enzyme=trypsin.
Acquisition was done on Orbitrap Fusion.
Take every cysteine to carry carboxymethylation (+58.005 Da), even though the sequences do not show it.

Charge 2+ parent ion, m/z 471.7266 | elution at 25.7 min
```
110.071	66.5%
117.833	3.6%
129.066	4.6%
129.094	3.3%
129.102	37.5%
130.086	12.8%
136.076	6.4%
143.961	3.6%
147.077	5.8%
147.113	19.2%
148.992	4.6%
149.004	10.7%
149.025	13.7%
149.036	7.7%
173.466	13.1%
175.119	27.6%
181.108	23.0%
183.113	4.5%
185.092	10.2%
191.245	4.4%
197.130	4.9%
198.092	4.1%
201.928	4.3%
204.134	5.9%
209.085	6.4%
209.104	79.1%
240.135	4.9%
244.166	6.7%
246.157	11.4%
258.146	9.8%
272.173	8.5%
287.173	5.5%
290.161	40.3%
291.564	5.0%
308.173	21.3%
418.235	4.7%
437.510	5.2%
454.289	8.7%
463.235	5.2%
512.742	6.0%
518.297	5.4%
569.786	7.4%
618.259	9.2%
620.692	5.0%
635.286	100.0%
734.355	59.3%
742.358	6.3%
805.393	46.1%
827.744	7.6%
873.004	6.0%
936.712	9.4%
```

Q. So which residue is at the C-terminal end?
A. Arginine (R)

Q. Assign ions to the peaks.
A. {"y1+": 175.119, "y5+": 635.286, "y6+": 734.355, "y7+": 805.393, "b2+": 209.104, "b3+": 308.173, "y5-NH3+": 618.259, "b3-H2O+": 290.161, "a2+": 181.108, "internal-VP": 197.130, "immonium H": 110.071}

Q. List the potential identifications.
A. HAVPCTTR (prob. 0.95)

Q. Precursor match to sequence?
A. The error is -0.3 ppm, given a calculated m/z of 471.7267.

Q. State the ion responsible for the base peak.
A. The peak at m/z 635.286 comes from y5+, that is, the last 5 residues (PCTTR), charge 1+.

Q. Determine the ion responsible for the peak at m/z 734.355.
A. It is y6+ at m/z 734.355: the last 6 residues (VPCTTR), charge 1+.